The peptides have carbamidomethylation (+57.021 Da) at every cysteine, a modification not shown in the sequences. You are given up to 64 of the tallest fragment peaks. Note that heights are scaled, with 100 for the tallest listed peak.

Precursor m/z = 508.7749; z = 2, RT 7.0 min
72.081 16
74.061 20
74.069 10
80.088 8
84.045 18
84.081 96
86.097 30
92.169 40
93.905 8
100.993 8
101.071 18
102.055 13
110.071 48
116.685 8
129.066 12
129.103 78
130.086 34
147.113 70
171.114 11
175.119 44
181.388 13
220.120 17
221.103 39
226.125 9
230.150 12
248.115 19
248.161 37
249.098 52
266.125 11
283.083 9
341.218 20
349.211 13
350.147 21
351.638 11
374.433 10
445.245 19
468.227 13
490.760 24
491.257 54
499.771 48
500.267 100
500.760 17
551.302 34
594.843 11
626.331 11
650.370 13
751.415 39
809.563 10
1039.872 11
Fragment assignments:
147.113: y1
248.161: y2
349.211: y3
551.302: y5
650.370: y6
751.415: y7
266.125: b2
129.103: y1-H2O
130.086: y1-NH3
230.150: y2-H2O
248.115: b2-H2O
249.098: b2-NH3
350.147: b3-NH3
101.071: a1
499.771: parent-H2O^2
500.267: parent-NH3^2
72.081: immonium V
74.061: immonium T
84.045: immonium Q-NH3
84.081: immonium K-NH3
110.071: immonium H
Best match: QHTVTTTTK, 0.99
Modified residues: none
Monoisotopic mass: 1015.5298 Da
Matched intensity: 62%
Organism: Mus musculus

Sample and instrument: The sample material stems from Mus musculus. The sample: material: brain tryptic digest; dose: 100 ng peptide injected. The enzyme used for digestion was trypsin. Precursors were fragmented using HCD; instrument: Q Exactive.